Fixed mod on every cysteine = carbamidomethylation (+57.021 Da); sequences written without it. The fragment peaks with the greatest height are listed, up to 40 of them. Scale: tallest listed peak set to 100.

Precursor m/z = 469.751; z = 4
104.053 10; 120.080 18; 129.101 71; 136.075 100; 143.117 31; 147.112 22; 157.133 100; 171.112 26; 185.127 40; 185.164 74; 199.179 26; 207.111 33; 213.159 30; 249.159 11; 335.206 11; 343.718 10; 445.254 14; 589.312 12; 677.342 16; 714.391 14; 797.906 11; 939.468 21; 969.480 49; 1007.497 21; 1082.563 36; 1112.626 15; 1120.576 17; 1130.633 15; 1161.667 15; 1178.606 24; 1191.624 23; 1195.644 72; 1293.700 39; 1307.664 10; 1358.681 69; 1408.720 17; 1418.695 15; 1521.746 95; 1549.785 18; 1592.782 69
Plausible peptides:
1. ALVAYYQKYVDEASKK, 99%
PTMs: none | Molecular formula: C87H134N20O26 | Matched intensity: 63% | Observed mass: 1874.975 Da
Explained peaks: a2 at 157.13, Imm-Y at 136.08, y12 at 1521.75, int(LV-CO) at 185.16, y1-H2O at 129.10, y13 at 1592.78, y11 at 1358.68, b2 at 185.13, b9-H2O at 1082.56, int(VA-CO) at 143.12, int(LV) at 213.16, int(VA) at 171.11, y10-NH3 at 1178.61, y1 at 147.11, y8 at 939.47, y6 at 677.34, y10-H2O 2+ at 589.31

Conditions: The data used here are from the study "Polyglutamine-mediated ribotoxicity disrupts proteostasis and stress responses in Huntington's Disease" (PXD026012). Species listed for the study: Homo sapiens and Mus musculus. The sample: method: HCD, Orbitrap MS/MS peak list (MaxQuant). The peptides result from digestion with trypsin. Where isotope peaks gave a fragment's charge, it was converted to its singly charged m/z.